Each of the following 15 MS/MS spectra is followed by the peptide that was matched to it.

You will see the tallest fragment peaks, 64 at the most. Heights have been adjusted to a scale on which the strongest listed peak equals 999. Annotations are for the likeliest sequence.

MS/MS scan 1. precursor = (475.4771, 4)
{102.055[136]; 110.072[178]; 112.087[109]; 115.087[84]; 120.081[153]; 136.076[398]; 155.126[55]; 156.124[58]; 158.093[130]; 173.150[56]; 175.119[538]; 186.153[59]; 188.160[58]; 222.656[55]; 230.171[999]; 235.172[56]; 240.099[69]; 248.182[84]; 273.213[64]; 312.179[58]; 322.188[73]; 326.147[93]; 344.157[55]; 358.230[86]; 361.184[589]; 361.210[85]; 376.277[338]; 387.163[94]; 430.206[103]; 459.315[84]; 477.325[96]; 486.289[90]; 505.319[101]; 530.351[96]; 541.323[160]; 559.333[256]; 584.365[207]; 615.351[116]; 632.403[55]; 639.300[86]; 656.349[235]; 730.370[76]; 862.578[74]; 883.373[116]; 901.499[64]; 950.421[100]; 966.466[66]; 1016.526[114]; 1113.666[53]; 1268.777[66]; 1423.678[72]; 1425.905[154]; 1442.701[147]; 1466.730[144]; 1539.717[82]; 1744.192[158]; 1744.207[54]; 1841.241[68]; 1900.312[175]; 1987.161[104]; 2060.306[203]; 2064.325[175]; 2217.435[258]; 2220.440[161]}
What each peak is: 102.055 immonium E | 112.087 immonium R-NH3 | 136.076 immonium Y | 158.093 y1-NH3 | 175.119 y1 | 230.171 tag ion | 344.157 y3-NH3 | 361.184 y3 | 361.210 b1 | 387.163 internal DDR | 541.323 internal DRLR | 639.300 b3 | 883.373 b5 | 901.499 y7 | 1016.526 y8 | 1423.678 b9
Hits:
#1 [TMT6plex]-MDYEDDRLRDGER (99%)
Molecular formula: C74[13C]4H124N23[15N]O29S | Cleavages seen: 7 of 12 | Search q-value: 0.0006 | From protein: Matrin-3 (MATR3, P43243)

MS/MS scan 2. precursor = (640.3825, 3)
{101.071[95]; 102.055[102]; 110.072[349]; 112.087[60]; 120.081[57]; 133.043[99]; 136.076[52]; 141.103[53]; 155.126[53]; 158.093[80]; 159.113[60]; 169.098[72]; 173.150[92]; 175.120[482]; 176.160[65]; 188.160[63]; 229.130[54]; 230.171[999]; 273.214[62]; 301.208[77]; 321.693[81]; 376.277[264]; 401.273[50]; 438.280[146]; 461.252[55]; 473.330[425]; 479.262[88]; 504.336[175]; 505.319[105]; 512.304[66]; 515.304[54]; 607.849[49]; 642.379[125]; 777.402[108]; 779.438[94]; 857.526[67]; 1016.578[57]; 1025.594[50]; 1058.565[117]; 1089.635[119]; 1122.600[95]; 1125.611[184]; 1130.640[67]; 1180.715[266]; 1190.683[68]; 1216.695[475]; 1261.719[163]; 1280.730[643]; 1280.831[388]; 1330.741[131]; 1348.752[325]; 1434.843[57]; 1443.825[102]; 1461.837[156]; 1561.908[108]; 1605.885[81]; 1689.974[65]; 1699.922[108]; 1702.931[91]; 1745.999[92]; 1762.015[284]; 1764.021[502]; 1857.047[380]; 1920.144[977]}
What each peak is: 101.071 immonium Q | 102.055 immonium E | 112.087 immonium R-NH3 | 158.093 y1-NH3 | 175.120 y1 | 229.130 y2-NH3 | 230.171 tag ion | 1016.578 y10 | 1089.635 b6 | 1190.683 b7 | 1261.719 b8 | 1330.741 b9-H2O | 1348.752 b9 | 1443.825 b10-H2O | 1461.837 b10
Hits:
#1 [TMT6plex]-STK[TMT6plex]QGETASLVIAR (99%)
Molecular formula: C77[13C]8H149N21[15N]2O26 | Cleavages seen: 7 of 13 | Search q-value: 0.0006 | From protein: Partitioning defective 3 homolog B (PARD3B, Q8TEW8)

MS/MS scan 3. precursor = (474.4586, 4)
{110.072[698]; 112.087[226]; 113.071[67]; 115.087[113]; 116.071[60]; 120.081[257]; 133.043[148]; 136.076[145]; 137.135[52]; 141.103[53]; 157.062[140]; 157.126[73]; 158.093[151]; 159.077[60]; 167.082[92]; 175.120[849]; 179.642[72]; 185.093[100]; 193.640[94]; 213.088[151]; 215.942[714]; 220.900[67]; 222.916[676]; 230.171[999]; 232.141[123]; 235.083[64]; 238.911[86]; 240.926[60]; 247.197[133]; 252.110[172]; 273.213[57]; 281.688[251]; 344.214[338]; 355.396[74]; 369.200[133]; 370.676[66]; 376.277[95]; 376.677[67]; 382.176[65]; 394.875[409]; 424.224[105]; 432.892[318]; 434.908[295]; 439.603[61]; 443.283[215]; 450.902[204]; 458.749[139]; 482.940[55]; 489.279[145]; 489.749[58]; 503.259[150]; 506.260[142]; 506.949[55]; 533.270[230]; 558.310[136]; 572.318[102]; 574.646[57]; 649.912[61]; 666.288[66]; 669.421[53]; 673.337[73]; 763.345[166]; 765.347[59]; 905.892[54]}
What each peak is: 110.072 immonium H | 112.087 immonium R-NH3 | 133.043 immonium C(cam) | 158.093 y1-NH3 | 175.120 y1 | 230.171 tag ion | 232.141 y2 | 344.214 b1 | 369.200 y3 | 382.176 y6++ | 443.283 b2 | 506.260 y4 | 558.310 b3 | 666.288 y5 | 673.337 b4 | 763.345 y6
Hits:
#1 [TMT6plex]-NVDDC[Carbamidomethyl]SPDPC[Carbamidomethyl]HHGR (99%)
Molecular formula: C72[13C]4H116N25[15N]O27S2 | Cleavages seen: 10 of 13 | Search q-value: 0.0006 | From protein: Neurogenic locus notch homolog protein 3 (NOTCH3, Q9UM47)

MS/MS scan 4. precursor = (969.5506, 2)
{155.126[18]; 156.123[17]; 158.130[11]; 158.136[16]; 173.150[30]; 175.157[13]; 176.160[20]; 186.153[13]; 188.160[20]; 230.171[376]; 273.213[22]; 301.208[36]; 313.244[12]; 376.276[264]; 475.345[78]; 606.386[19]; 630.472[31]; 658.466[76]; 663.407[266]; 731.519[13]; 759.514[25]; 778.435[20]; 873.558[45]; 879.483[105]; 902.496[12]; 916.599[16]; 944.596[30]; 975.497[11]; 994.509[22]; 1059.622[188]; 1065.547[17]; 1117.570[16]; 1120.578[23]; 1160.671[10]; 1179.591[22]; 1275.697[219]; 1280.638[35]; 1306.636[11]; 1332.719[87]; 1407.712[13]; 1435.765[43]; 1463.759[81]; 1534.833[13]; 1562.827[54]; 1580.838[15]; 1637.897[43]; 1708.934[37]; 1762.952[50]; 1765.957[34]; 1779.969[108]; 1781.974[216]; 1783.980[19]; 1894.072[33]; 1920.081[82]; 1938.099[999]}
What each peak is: 230.171 tag ion | 273.213 a1 | 301.208 b1 | 376.276 y1 | 475.345 y2 | 606.386 y3 | 630.472 a2 | 658.466 b2 | 663.407 y4 | 731.519 a3 | 759.514 b3 | 778.435 y5 | 873.558 b4 | 879.483 y6 | 916.599 a5 | 944.596 b5 | 994.509 y7 | 1059.622 b6 | 1065.547 y8 | 1160.671 b7 | 1179.591 y9 | 1275.697 b8 | 1280.638 y10 | 1332.719 b9 | 1435.765 a10 | 1463.759 b10 | 1534.833 a11 | 1562.827 b11 | 1637.897 y11 | 1938.099 parent
Hits:
#1 [TMT6plex]-AK[TMT6plex]TNADTDGMVK[TMT6plex] (99%)
Molecular formula: C74[13C]12H147N18[15N]3O26S | Cleavages seen: 11 of 11 | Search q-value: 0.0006 | From protein: Dihydrolipoyl dehydrogenase, mitochondrial (DLD, P09622)

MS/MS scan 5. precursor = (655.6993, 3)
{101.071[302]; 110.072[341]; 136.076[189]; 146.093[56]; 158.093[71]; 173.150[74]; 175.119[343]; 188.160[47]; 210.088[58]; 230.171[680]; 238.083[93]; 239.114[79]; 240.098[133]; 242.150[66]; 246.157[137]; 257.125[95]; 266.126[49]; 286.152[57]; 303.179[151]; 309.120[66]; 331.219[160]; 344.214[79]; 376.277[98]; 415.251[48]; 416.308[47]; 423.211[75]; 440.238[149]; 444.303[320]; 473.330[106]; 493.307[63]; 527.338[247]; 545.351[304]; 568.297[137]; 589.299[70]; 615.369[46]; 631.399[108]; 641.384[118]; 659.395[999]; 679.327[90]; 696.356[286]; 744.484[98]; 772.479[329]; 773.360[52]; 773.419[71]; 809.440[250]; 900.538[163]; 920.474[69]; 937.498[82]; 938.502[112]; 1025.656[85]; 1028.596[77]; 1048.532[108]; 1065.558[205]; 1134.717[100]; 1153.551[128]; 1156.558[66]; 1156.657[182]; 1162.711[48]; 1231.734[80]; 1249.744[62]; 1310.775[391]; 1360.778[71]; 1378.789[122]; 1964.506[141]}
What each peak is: 101.071 immonium Q | 110.072 immonium H | 158.093 y1-NH3 | 175.119 y1 | 230.171 tag ion | 242.150 internal LQ | 257.125 internal QQ | 266.126 internal QH | 286.152 y2-NH3 | 303.179 y2 | 331.219 b1 | 416.308 a2 | 423.211 y3-NH3 | 440.238 y3 | 444.303 b2 | 527.338 b3-H2O | 545.351 b3 | 568.297 y4 | 631.399 a4 | 641.384 b4-H2O | 659.395 b4 | 679.327 y5-NH3 | 696.356 y5 | 744.484 a5 | 772.479 b5 | 809.440 y6 | 900.538 b6 | 920.474 y7-NH3 | 937.498 y7 | 1028.596 b7 | 1048.532 y8-NH3 | 1065.558 y8 | 1156.657 b8
Hits:
#1 [TMT6plex]-TITNLQQQIQQHQR (99%)
Molecular formula: C80[13C]4H142N27[15N]O26 | Cleavages seen: 13 of 13 | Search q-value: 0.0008 | From protein: Trinucleotide repeat-containing gene 6C protein (TNRC6C, Q9HCJ0)

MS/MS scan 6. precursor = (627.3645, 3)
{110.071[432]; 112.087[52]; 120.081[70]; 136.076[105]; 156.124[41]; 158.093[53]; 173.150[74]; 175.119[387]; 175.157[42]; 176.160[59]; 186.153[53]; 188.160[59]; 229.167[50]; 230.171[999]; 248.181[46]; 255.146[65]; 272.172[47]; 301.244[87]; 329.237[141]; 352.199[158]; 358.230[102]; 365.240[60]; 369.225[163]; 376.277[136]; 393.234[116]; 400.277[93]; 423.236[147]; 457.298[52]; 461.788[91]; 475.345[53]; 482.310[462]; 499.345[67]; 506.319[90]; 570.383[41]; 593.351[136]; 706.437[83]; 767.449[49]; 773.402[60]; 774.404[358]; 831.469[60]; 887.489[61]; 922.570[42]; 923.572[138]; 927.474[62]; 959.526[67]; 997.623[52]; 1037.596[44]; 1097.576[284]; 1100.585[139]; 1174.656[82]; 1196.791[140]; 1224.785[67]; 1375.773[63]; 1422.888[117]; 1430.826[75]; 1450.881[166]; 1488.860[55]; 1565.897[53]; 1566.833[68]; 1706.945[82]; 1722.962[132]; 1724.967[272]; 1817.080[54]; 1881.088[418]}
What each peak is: 110.071 immonium H | 112.087 immonium R-NH3 | 136.076 immonium Y | 158.093 y1-NH3 | 175.119 y1 | 230.171 tag ion | 365.240 a1 | 393.234 b1 | 461.788 y5++ | 506.319 b2 | 593.351 b3 | 706.437 b4 | 922.570 y5 | 1037.596 y6 | 1174.656 y7
Hits:
#1 [TMT6plex]-YLSLHDNK[TMT6plex]YIR (99%)
Molecular formula: C81[13C]8H140N20[15N]2O22 | Cleavages seen: 7 of 10 | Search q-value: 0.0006 | From protein: WD repeat-containing protein 82 (WDR82, Q6UXN9)

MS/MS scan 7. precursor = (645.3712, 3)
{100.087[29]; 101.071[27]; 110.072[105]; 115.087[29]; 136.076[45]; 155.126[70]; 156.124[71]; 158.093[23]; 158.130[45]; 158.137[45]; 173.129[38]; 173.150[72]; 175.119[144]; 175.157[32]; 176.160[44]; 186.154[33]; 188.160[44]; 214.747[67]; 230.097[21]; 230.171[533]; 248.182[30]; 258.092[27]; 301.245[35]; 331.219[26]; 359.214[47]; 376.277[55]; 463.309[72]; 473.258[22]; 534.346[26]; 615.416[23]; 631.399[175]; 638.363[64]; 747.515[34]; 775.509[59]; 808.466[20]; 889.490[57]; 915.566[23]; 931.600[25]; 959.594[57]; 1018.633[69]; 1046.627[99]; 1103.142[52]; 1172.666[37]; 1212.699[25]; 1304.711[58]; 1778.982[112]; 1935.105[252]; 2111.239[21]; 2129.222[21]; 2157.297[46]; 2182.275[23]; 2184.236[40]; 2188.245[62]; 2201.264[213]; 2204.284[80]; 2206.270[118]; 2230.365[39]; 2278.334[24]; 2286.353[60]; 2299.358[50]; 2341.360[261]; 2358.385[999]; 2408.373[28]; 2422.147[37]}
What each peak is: 230.171 tag ion | 376.277 y1 | 463.309 y2 | 534.346 y3 | 631.399 y4 | 747.515 a3 | 775.509 b3 | 931.600 a5 | 959.594 b5 | 1018.633 a6 | 1046.627 b6
Hits:
#1 [TMT6plex]-SK[TMT6plex]TPSSPC[Carbamidomethyl]PASK[TMT6plex] (90%)
Molecular formula: C75[13C]12H147N18[15N]3O25S | Cleavages seen: 7 of 11 | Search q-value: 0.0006 | From protein: Inner centromere protein (INCENP, Q9NQS7)

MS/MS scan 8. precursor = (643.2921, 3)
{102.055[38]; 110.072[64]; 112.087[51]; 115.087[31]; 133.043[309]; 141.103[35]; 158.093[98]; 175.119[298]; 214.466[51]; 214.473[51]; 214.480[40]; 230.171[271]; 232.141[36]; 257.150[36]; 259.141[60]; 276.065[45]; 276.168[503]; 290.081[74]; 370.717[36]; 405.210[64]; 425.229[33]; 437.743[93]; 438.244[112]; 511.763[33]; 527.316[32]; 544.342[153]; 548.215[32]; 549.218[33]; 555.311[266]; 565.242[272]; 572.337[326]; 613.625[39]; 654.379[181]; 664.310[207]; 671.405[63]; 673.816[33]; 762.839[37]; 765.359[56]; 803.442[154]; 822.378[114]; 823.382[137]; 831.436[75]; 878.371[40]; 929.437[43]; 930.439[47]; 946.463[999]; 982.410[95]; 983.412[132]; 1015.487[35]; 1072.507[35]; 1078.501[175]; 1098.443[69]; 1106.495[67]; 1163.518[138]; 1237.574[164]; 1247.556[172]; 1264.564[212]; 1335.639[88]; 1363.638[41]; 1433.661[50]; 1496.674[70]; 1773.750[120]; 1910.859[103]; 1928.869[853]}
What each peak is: 102.055 immonium E | 112.087 immonium R-NH3 | 133.043 immonium C(cam) | 158.093 y1-NH3 | 175.119 y1 | 230.171 tag ion | 259.141 y2-NH3 | 276.065 internal C[Carbamidomethyl]D | 276.168 y2 | 290.081 internal C[Carbamidomethyl]E | 405.210 y3 | 544.342 a3 | 548.215 y4-NH3 | 549.218 y9++ | 555.311 b3-NH3 | 565.242 y4 | 572.337 b3 | 654.379 b4-NH3 | 664.310 y5 | 671.405 b4 | 765.359 y6 | 803.442 a5 | 822.378 y7 | 831.436 b5 | 929.437 b6-NH3 | 930.439 b6-NH3 isotope | 946.463 b6 | 982.410 y8 | 1078.501 a7 | 1106.495 b7 | 1163.518 b8 | 1264.564 b9 | 1335.639 a10 | 1363.638 b10
Hits:
#1 [TMT6plex]-RGEVC[Carbamidomethyl]DC[Carbamidomethyl]GTVC[Carbamidomethyl]ETR (99%)
Molecular formula: C71[13C]4H127N24[15N]O28S3 | Cleavages seen: 11 of 13 | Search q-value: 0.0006 | From protein: Pleckstrin homology domain-containing family G member 2 (PLEKHG2, Q9H7P9)

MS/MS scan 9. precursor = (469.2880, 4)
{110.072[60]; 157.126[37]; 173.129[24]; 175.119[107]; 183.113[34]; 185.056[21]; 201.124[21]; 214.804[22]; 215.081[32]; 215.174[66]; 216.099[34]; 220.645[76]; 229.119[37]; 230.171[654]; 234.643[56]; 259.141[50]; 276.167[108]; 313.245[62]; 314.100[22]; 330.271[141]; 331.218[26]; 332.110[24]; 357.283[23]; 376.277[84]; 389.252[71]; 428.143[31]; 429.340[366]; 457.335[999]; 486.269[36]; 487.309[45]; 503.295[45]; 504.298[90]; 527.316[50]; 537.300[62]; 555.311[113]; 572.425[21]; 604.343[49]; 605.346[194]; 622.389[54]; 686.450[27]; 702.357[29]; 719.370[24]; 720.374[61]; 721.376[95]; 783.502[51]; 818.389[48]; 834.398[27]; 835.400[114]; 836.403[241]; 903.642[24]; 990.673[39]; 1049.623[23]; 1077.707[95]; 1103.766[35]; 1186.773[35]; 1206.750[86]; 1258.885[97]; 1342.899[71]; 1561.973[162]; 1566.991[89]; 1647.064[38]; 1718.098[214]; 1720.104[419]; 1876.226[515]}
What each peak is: 110.072 immonium H | 230.171 tag ion | 234.643 b2++ | 331.218 b1 | 376.277 y1 | 527.316 a3 | 537.300 b3-H2O | 555.311 b3 | 903.642 y4 | 990.673 y5 | 1077.707 y6 | 1206.750 y7
Hits:
#1 [TMT6plex]-THSIESSGK[TMT6plex]LK[TMT6plex] (90%)
Molecular formula: C74[13C]12H147N18[15N]3O24 | Cleavages seen: 8 of 10 | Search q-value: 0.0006 | From protein: Dual specificity mitogen-activated protein kinase kinase 4 (MAP2K4, P45985)

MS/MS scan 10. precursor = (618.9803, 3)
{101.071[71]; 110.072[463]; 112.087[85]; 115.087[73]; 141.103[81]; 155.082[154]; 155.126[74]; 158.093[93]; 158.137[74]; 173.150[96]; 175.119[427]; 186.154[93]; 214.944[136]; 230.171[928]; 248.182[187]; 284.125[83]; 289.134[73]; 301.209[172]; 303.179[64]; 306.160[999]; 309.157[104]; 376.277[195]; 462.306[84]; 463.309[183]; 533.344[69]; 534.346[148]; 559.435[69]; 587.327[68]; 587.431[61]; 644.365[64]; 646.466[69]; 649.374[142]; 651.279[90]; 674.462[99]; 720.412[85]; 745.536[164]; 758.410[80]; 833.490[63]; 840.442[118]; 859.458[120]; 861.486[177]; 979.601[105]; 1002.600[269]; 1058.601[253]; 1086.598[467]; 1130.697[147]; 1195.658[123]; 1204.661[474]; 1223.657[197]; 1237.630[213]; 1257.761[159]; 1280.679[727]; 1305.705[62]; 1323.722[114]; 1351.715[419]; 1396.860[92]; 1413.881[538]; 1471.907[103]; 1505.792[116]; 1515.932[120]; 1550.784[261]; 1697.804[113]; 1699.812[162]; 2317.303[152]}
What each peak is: 112.087 immonium R-NH3 | 158.093 y1-NH3 | 175.119 y1 | 230.171 tag ion | 289.134 y2-NH3 | 306.160 y2 | 559.435 a1 | 587.431 b1 | 646.466 a2 | 651.279 y5 | 674.462 b2 | 745.536 a3 | 1002.600 b6 | 1204.661 b8 | 1305.705 b9
Hits:
#1 [TMT6plex]-K[TMT6plex]SVGGDSDTEDMR (99%)
Molecular formula: C69[13C]8H129N19[15N]2O29S | Cleavages seen: 7 of 12 | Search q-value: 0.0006 | From protein: Protein TASOR (TASOR, Q9UK61)

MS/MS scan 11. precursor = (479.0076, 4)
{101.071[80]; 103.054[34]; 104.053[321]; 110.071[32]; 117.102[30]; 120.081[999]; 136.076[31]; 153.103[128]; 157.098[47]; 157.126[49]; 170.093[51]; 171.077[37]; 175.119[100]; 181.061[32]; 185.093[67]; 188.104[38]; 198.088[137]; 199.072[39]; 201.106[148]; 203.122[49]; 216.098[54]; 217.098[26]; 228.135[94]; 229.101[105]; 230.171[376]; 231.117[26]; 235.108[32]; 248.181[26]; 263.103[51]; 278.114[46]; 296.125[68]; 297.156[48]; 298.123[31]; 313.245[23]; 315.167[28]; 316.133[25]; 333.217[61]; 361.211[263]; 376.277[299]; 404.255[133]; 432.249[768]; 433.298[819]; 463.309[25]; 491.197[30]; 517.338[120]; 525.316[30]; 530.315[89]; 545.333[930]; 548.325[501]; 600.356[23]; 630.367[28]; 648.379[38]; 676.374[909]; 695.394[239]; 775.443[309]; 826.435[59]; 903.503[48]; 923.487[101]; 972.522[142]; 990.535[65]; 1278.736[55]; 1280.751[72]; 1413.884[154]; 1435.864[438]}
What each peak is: 101.071 immonium Q | 104.053 immonium M | 120.081 immonium F | 157.098 internal SP-CO | 185.093 internal SP | 188.104 internal QS-CO | 198.088 internal QS-H2O | 201.106 internal PM-CO | 203.122 internal MV-CO | 216.098 internal QS | 228.135 internal VQ | 229.101 internal PM | 230.171 tag ion | 231.117 internal MV | 235.108 internal FD-CO | 263.103 internal FD | 297.156 internal VQS-H2O | 298.123 internal SPM-H2O | 315.167 internal VQS | 316.133 internal SPM | 333.217 a1 | 361.211 b1 | 376.277 y1 | 404.255 a2 | 432.249 b2 | 433.298 y2 | 491.197 internal PMFD | 517.338 a3 | 530.315 y3-H2O | 545.333 b3 | 548.325 y3 | 648.379 a4 | 676.374 b4 | 695.394 y4 | 775.443 b5 | 826.435 y5 | 903.503 b6 | 923.487 y6 | 972.522 b7-H2O | 990.535 b7
Hits:
#1 [TMT6plex]-MAIMVQSPMFDGK[TMT6plex] (99%)
Molecular formula: C79[13C]8H143N17[15N]2O22S3 | Cleavages seen: 12 of 12 | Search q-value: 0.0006 | From protein: Poly [ADP-ribose] polymerase 1 (PARP1, P09874)

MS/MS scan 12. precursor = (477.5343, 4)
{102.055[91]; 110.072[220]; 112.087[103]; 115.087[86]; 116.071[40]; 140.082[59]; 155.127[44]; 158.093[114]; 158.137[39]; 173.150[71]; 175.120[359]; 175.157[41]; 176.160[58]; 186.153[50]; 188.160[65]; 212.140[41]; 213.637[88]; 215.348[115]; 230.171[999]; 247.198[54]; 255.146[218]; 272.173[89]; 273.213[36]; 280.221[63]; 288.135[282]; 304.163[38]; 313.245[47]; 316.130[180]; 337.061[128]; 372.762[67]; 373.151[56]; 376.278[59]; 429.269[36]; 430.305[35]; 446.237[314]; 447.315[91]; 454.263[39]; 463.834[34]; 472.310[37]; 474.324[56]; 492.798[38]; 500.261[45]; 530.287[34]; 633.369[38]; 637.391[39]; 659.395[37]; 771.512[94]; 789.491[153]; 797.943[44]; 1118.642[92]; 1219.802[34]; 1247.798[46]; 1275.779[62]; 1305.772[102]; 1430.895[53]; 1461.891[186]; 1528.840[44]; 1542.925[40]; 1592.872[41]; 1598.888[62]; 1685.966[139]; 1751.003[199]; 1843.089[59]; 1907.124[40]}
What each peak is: 112.087 immonium R-NH3 | 158.093 y1-NH3 | 175.120 y1 | 230.171 tag ion | 255.146 y2-NH3 | 272.173 y2 | 446.237 y4 | 659.395 internal K[TMT6plex]VDS | 789.491 b3 | 1118.642 y8 | 1219.802 a5 | 1247.798 b5 | 1461.891 b7 | 1907.124 parent
Hits:
#1 [TMT6plex]-K[TMT6plex]SDTK[TMT6plex]VDSSPR (99%)
Molecular formula: C73[13C]12H146N19[15N]3O26 | Cleavages seen: 5 of 10 | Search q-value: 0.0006 | From protein: Protein FAM83B (FAM83B, Q5T0W9)

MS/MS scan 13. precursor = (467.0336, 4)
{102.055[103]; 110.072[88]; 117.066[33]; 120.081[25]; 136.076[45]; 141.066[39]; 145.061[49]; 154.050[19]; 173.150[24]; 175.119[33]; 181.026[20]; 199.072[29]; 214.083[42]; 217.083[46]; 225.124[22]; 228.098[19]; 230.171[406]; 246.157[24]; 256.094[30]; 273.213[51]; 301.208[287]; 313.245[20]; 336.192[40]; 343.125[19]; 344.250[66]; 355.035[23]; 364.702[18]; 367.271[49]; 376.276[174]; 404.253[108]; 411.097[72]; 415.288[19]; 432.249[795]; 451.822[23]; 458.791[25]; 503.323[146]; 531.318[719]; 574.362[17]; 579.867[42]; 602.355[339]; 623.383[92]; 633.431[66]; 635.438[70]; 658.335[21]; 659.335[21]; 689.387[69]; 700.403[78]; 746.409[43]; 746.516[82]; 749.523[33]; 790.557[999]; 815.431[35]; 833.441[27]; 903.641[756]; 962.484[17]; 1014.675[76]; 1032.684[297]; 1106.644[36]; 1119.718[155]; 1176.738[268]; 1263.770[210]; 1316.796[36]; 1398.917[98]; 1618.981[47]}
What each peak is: 102.055 immonium E | 117.066 internal SG-CO | 145.061 internal SG | 199.072 internal SE-H2O | 217.083 internal SE | 230.171 tag ion | 273.213 a1 | 301.208 b1 | 367.271 y2++ | 376.276 y1 | 404.253 a2 | 415.288 internal GK[TMT6plex] | 432.249 b2 | 503.323 a3 | 531.318 b3 | 574.362 a4 | 579.867 y7-H2O++ | 602.355 b4 | 623.383 y8-H2O++ | 689.387 b5 | 746.409 b6 | 790.557 y3 | 815.431 b7-H2O | 833.441 b7 | 903.641 y4 | 962.484 b8 | 1014.675 y5-H2O | 1032.684 y5 | 1119.718 y6 | 1176.738 y7 | 1263.770 y8 | 1316.796 y9-H2O
Hits:
#1 [TMT6plex]-AMVASGSELGK[TMT6plex]K[TMT6plex] (99%)
Molecular formula: C73[13C]12H148N17[15N]3O23S | Cleavages seen: 11 of 11 | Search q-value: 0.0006 | From protein: Adenylate kinase 2, mitochondrial (AK2, P54819)

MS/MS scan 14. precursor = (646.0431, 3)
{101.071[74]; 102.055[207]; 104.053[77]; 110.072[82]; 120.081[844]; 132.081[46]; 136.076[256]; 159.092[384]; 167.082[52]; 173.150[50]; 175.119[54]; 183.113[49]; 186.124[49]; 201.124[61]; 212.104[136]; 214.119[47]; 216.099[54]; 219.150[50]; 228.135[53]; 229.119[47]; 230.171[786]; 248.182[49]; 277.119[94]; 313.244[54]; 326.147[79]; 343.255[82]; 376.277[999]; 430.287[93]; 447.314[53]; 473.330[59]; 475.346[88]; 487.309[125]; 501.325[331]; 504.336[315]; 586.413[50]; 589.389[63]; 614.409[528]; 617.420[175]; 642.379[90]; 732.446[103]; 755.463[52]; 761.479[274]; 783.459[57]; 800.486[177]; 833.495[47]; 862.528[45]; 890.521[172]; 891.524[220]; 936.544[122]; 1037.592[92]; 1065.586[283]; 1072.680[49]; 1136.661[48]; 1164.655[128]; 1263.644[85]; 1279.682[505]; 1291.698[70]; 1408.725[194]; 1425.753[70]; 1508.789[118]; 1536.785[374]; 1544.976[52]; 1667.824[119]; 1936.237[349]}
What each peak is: 101.071 immonium Q | 102.055 immonium E | 120.081 immonium F | 230.171 tag ion | 343.255 b1 | 376.277 y1 | 430.287 b2 | 473.330 a3 | 487.309 y2-NH3 | 501.325 b3 | 504.336 y2 | 586.413 a4 | 614.409 b4 | 617.420 y3 | 732.446 y4 | 761.479 b5 | 833.495 y5 | 862.528 a6 | 890.521 b6
Hits:
#1 [TMT6plex]-LSAIFEVNTDLQK[TMT6plex] (99%)
Molecular formula: C82[13C]8H148N18[15N]2O26 | Cleavages seen: 11 of 12 | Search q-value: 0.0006 | From protein: Transmembrane protein 131 (TMEM131, Q92545)

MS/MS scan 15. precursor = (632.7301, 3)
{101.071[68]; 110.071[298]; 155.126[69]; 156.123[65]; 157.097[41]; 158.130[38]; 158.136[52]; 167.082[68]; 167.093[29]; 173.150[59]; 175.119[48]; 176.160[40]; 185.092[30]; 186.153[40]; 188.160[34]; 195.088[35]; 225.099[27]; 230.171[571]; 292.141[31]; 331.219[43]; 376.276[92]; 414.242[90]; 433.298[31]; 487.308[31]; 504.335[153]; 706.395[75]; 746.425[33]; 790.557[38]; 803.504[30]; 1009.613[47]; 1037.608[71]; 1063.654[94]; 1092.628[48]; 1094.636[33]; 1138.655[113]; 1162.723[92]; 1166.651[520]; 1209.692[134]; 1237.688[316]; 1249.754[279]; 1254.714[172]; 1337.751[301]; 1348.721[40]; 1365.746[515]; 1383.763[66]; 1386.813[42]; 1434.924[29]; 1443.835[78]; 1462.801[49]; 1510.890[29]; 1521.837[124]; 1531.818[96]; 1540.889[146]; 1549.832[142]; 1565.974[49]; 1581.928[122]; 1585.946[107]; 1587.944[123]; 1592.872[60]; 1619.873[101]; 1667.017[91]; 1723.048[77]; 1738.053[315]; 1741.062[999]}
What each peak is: 230.171 tag ion | 331.219 b1 | 376.276 y1 | 433.298 y2 | 790.557 y3 | 1434.924 y7 | 1565.974 y8
Hits:
#1 [TMT6plex]-TMSAK[TMT6plex]EK[TMT6plex]GK[TMT6plex] (90%)
Molecular formula: C72[13C]16H154N16[15N]4O22S | Cleavages seen: 5 of 8 | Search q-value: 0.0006

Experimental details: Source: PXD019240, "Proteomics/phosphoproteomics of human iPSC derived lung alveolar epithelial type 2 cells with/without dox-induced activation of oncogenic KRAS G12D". The specimen is from Homo sapiens. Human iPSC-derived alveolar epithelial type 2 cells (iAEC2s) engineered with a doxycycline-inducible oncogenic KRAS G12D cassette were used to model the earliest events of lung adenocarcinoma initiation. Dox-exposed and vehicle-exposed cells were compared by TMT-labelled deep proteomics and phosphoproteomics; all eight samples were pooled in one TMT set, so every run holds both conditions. The digestion used trypsin. The measurements were made on Q Exactive HF-X. These are deconvoluted peaks, so an ion of higher charge, the precursor included, can appear at its 1+ m/z.